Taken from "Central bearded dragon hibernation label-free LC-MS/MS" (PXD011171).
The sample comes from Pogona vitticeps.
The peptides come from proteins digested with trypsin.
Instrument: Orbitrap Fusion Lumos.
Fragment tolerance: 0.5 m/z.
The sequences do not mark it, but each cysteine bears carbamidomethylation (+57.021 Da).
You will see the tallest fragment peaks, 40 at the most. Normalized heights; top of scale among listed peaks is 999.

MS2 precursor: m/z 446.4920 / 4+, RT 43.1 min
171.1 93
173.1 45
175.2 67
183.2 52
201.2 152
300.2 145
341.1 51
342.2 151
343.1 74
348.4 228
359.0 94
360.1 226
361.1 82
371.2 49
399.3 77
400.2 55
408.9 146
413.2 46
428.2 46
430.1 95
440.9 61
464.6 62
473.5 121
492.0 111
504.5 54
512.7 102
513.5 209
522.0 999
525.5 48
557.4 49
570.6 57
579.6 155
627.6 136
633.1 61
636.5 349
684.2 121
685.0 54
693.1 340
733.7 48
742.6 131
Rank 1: VAEVLNDPESIERRR, probability 0.99
Modified residues: none | Elemental formula: C74H127N25O26 | Calculated mass: 1781.9384 Da | Precursor error: +0.3 ppm | Explained intensity: 54% | Protein: Kinesin light chain (KLC1, A0A6J0UV87) | Observed mass: 1781.939 Da | Order taken from the database: V1-A2, S10-R14
Peak labels:
171.1 93 b2+
173.1 45 n/a
175.2 67 y1+
183.2 52 n/a
201.2 152 n/a
300.2 145 b3+
341.1 51 n/a
342.2 151 n/a
343.1 74 n/a
348.4 228 y8+++
359.0 94 n/a
360.1 226 n/a
361.1 82 n/a
371.2 49 n/a
399.3 77 b4+
400.2 55 n/a
408.9 146 y6++
413.2 46 n/a
428.2 46 n/a
430.1 95 n/a
440.9 61 n/a
464.6 62 n/a
473.5 121 y7++
492.0 111 n/a
504.5 54 n/a
512.7 102 n/a
513.5 209 n/a
522.0 999 y8++
525.5 48 n/a
557.4 49 n/a
570.6 57 n/a
579.6 155 y9++
627.6 136 n/a
633.1 61 n/a
636.5 349 y10++
684.2 121 n/a
685.0 54 n/a
693.1 340 y11++
733.7 48 n/a
742.6 131 y12++